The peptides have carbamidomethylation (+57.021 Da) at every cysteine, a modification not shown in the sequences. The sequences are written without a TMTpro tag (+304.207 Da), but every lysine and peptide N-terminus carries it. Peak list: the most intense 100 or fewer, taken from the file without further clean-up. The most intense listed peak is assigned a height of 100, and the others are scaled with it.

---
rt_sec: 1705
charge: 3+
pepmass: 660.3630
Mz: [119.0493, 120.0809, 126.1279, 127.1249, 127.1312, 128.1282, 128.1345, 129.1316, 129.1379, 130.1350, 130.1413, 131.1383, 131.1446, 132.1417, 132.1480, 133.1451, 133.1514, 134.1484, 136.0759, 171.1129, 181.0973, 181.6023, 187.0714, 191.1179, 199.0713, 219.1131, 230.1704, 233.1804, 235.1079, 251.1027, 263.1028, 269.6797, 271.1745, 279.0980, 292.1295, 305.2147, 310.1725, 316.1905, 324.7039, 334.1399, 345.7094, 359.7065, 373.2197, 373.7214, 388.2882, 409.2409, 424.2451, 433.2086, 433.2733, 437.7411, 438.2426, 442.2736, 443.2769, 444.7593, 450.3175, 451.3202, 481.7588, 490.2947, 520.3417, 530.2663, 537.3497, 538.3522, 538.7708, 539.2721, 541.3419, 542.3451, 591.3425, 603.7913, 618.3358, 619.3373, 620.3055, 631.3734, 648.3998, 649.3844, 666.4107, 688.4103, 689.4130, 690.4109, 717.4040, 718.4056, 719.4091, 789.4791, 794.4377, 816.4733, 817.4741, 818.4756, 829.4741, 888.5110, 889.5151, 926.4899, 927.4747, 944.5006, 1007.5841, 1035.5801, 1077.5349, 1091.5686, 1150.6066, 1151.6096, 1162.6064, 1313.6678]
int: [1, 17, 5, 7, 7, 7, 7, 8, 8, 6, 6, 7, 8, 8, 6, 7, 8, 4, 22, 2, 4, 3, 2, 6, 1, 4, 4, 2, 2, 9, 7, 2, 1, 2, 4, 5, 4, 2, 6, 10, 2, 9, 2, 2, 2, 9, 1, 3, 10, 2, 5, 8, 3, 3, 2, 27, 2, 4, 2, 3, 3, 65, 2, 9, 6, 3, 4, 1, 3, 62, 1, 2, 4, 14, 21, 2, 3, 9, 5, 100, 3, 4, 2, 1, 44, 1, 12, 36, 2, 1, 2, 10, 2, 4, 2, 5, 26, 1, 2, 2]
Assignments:
- 451.3202: y1
- 538.3522: y2
- 269.6797: y2^2
- 666.4107: y3
- 829.4741: y4
- 944.5006: y5
- 1091.5686: y6
- 1162.6064: y7
- 433.2733: b1
- 490.2947: b2
- 619.3373: b3
- 718.4056: b4
- 817.4741: b5
- 888.5110: b6
- 1035.5801: b7
- 1150.6066: b8
- 1313.6678: b9
- 520.3417: y2-H2O
- 648.3998: y3-H2O
- 649.3844: y3-NH3
- 324.7039: y3-H2O^2
- 926.4899: y5-H2O
- 927.4747: y5-NH3
- 591.3425: a3
- 690.4109: a4
- 789.4791: a5
- 1007.5841: a7
- 171.1129: internal VA
- 187.0714: internal GE
- 191.1179: internal AF-CO
- 219.1131: internal AF
- 235.1079: internal FD-CO
- 251.1027: internal DY-CO
- 263.1028: internal FD
- 279.0980: internal DY
- 292.1295: internal YQ
- 334.1399: internal AFD
- 433.2086: internal VAFD
- 120.0809: imm F
- 136.0759: imm Y
- 305.2147: whole tag
- 126.1279: reporter
- 127.1249: reporter
- 127.1312: reporter
- 128.1282: reporter
- 128.1345: reporter
- 129.1316: reporter
- 129.1379: reporter
- 130.1350: reporter
- 130.1413: reporter
- 131.1383: reporter
- 131.1446: reporter
- 132.1417: reporter
- 132.1480: reporter
- 133.1451: reporter
- 133.1514: reporter
- 134.1484: reporter
- 719.4091: b4 13C
- 818.4756: b5 13C
- 889.5151: b6 13C
- 1151.6096: b8 13C
Sequence: QGEVVAFDYQSK [confident]
Calculated monoisotopic mass: 1978.0657 Da; Precursor error: +0.7 ppm; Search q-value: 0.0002; Protein: Protein LSM12 (Lsm12, Q9D0R8); Neutral mass: 1978.067 Da; Order not shown by the fragments: none

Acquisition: Sampled organism(s): Mus musculus. Recorded for this sample: multiplex: pooled TMTpro-16plex channels of mixed experimental conditions. The proteins had been digested by trypsin. The fragmentation method was HCD, and the measurements were made on Orbitrap Eclipse.